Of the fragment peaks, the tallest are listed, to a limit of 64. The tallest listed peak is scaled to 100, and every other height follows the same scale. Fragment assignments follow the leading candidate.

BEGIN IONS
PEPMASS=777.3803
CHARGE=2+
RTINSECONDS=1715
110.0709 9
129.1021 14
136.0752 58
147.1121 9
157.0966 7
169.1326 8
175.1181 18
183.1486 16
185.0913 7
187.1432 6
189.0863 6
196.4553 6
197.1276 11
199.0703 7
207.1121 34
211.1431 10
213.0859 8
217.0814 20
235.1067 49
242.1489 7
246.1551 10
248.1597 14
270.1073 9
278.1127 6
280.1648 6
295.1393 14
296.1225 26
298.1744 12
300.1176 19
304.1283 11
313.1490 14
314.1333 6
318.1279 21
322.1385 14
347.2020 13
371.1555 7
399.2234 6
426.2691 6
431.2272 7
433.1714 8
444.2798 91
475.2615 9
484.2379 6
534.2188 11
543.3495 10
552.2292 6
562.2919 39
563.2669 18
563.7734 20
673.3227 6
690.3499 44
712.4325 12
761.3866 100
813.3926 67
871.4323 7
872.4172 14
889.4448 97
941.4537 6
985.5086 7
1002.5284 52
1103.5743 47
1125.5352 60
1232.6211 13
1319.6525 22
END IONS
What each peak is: 175.1181 (y(1) +R); 246.1551 (y(2) +A); 347.2020 (y(3) +T); 475.2615 (y(4) +Q); 562.2919 (y(5) +S); 690.3499 (y(6) +Q); 761.3866 (y(7) +A); 889.4448 (y(8) +Q); 1002.5284 (y(9) +L); 1103.5743 (y(10) +T); 1232.6211 (y(11) +E); 1319.6525 (y(12) +S); 235.1067 (b(2) +YA); 322.1385 (b(3) +S); 552.2292 (b(5) +ET); 673.3227 (y(6)-17); 871.4323 (y(8)-18); 872.4172 (y(8)-17); 985.5086 (y(9)-17); 304.1283 (b(3)-18); 433.1714 (b(4)-18); 534.2188 (b(5)-18); 207.1121 (a(2)); 189.0863 (int. SE-28); 199.0703 (int. SE-18); 217.0814 (int. SE); 242.1489 (int. LQ); 300.1176 (int. SET-18); 318.1279 (int. SET); 136.0752 (immonium Y)
Sequence: YASETLQAQSQTAR - near certain
PTMs: none
Formula: C64H104N20O25
Cleavages seen: 12 of 13
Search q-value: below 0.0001
Protein match: Pre-mRNA-splicing factor ISY1 homolog (ISY1, A0A671V4E7)
Residues: 266-279
Measured neutral mass: 1552.746 Da
Residues whose order the peaks leave open: Y1-A2

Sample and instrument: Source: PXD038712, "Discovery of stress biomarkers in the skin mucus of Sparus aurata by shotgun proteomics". Organism of origin: Sparus aurata. Protein cleavage by trypsin. Acquisition instrument: Q Exactive.